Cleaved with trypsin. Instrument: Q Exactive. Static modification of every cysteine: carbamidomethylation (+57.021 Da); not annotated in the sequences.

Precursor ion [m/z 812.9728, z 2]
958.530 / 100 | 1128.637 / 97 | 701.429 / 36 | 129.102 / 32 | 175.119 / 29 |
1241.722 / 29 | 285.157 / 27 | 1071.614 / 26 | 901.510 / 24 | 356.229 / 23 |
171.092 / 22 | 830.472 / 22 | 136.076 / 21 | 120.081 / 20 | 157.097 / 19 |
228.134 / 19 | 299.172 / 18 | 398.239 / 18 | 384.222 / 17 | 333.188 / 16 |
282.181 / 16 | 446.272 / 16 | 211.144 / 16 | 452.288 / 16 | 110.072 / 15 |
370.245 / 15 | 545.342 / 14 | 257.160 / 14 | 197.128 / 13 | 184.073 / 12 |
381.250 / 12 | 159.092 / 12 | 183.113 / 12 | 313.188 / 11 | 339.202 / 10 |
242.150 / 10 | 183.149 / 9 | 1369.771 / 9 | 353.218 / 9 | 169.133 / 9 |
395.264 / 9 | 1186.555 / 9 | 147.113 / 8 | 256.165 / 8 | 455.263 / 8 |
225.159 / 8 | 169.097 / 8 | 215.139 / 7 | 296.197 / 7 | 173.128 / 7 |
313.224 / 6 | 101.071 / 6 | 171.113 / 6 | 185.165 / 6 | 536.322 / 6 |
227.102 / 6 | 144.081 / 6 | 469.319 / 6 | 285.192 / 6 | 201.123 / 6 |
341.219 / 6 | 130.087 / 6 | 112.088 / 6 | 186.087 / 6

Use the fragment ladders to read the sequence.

The neutral mass is 1623.931 Da for the 2+ precursor at m/z 812.9728.

y series read C-terminus first; origin at water plus a proton (19.018):
y1 175.119: +156.101 = R
y3 333.188: +158.069 = a mass that would fit A + S, or G + T
y4 446.272: +113.084 = L/I
y5 545.342: +99.070 = V
y ion 701.429: +156.087 = a mass that would fit R, or G + V
y ion 830.472: +129.043 = E
y ion 901.510: +71.038 = A
y ion 958.530: +57.020 = G
y ion 1071.614: +113.084 = L/I
y ion 1128.637: +57.023 = G
y ion 1241.722: +113.085 = L/I
y ion 1369.771: +128.049 = a mass that would fit Q, or A + G
Going from the last y ion to the whole peptide (MH+): 255.17 = a mass that would fit R + V

Start at 1.007 (a proton) and follow the b series from the N-terminus:
b ion 157.097: +156.090 = a mass that would fit R, or G + V
b ion 256.165: +99.068 = V
b ion 313.188: +57.023 = G
b ion 384.222: +71.034 = A

Result: (156.090 Da)VGALGLGAE(156.087 Da)VL(158.069 Da)R, incomplete where a mass is shown. Mass does not tell L from I, so L stands for either.

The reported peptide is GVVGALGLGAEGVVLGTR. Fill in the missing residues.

Gap 156.090 -> GV (156.090)
Gap 156.087 -> GV (156.090)
Gap 158.069 -> GT (158.069)
The whole peptide comes to 1623.931 Da, against 1623.931 measured.

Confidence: secure, 99%
Peak identities: 112.088 -> immonium R-NH3, 129.102 -> a2+, 157.097 -> b2+, 171.113 -> int(LG), 175.119 -> y1+, 228.134 -> int(VGA), 242.150 -> int(GAL), 256.165 -> b3+, 285.192 -> a4+, 299.172 -> int(GALG), 313.188 -> b4+, 333.188 -> y3+, 341.219 -> int(VGAL), 356.229 -> a5+, 384.222 -> b5+, 446.272 -> y4+, 545.342 -> y5+, 701.429 -> y7+, 830.472 -> y8+, 901.510 -> y9+, 958.530 -> y10+, 1071.614 -> y11+, 1128.637 -> y12+, 1241.722 -> y13+, 1369.771 -> y15+